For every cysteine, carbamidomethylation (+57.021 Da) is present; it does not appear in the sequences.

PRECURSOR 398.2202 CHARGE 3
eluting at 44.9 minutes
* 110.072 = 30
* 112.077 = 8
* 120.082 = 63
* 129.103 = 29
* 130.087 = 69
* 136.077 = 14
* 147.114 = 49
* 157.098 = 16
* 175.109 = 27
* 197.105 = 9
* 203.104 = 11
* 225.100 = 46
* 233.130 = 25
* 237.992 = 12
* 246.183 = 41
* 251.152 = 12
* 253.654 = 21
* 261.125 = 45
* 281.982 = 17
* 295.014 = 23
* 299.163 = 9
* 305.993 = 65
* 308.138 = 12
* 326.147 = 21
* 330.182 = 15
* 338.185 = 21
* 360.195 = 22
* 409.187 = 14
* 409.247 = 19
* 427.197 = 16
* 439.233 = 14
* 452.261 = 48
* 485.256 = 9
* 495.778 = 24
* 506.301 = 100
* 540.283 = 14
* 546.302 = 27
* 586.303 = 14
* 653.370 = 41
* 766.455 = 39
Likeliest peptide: TTSHLFPYVK
Posterior probability: 99%
Modifications: none
Elemental formula: C57H85N13O15
Mass error: +8.3 ppm
Cleavages seen: 9 of 9
Protein: Dedicator of cytokinesis protein 10 (DOCK10, Q96BY6)
Position in protein: 2004-2013
Organism: Homo sapiens
Precursor neutral mass: 1191.639 Da
Residues the ladder does not order: none
Fragment annotation:
  110.07 immonium H
  120.08 immonium F
  129.10 y1-18
  130.09 y1-17
  136.08 immonium Y
  147.11 y1
  175.11 a2
  197.11 internal SH-28
  203.10 b2
  225.10 internal SH
  233.13 internal PY-28
  246.18 y2
  251.15 internal HL
  253.65 y4^2+
  261.13 internal PY
  308.14 internal TSH-18
  326.15 internal TSH
  338.19 internal SHL
  360.20 internal PYV
  409.19 b4-18
  409.25 y3
  427.20 b4
  439.23 internal TSHL
  452.26 y7^2+
  485.26 internal SHLF
  495.78 y8^2+
  506.30 y4
  540.28 b5
  546.30 y9^2+
  653.37 y5
  766.46 y6

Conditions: Taxonomy: Homo sapiens. Ion dissociation was performed by HCD.